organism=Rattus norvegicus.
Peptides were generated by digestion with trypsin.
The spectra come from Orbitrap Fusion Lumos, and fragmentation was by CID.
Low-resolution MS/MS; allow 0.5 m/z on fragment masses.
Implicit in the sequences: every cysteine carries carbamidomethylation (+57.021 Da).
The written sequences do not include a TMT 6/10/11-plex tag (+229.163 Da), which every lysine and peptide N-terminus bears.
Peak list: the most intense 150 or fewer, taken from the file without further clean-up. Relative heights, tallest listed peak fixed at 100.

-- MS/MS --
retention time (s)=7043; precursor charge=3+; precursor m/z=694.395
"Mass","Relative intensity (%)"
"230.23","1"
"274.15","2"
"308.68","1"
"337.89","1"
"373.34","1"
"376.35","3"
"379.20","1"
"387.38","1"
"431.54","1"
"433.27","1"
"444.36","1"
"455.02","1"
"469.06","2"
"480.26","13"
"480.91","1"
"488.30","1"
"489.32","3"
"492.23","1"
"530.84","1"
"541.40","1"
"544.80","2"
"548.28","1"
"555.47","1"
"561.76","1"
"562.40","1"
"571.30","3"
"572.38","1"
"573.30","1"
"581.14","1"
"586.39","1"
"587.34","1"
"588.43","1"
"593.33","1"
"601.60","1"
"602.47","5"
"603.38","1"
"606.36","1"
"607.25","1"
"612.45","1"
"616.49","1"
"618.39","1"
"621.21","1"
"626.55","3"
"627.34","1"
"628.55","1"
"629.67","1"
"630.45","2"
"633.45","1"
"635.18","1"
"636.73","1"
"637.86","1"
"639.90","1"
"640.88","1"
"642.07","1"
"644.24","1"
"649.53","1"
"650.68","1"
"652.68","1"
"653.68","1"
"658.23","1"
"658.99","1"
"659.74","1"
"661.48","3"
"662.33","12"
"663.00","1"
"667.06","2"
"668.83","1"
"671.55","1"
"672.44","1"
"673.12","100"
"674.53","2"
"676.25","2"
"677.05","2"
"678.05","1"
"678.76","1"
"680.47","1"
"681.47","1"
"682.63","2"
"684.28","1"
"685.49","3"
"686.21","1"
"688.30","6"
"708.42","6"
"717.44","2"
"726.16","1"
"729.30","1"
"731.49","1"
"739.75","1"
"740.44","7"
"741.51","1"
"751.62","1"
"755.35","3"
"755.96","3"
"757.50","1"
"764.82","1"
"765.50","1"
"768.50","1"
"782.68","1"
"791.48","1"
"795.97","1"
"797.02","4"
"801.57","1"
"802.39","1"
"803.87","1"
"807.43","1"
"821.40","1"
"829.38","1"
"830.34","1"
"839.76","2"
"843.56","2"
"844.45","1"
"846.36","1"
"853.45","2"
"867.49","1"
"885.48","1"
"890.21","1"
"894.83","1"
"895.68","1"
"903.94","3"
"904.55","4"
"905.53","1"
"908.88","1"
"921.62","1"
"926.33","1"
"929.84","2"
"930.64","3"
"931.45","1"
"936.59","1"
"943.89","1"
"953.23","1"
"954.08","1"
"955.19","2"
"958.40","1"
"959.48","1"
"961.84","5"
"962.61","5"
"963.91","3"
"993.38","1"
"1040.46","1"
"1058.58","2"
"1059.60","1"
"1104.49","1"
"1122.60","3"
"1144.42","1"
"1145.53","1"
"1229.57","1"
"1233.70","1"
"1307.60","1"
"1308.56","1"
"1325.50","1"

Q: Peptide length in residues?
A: 12 residues long.

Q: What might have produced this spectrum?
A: GKISDEM[Oxidation]EDIIK
Assignment confidence: very high, 99%
Lower-ranked matches: -

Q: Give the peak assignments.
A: y1 = 376.35, b5++ = 480.26, y2 = 489.32, b6++ = 544.80, y3 = 602.47, y3 isotope = 603.38, b2-H2O = 626.55, y9++ = 662.33, b10++ = 797.02, y7 = 1122.60

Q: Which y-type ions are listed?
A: y1, y2, y3, y7 and y9.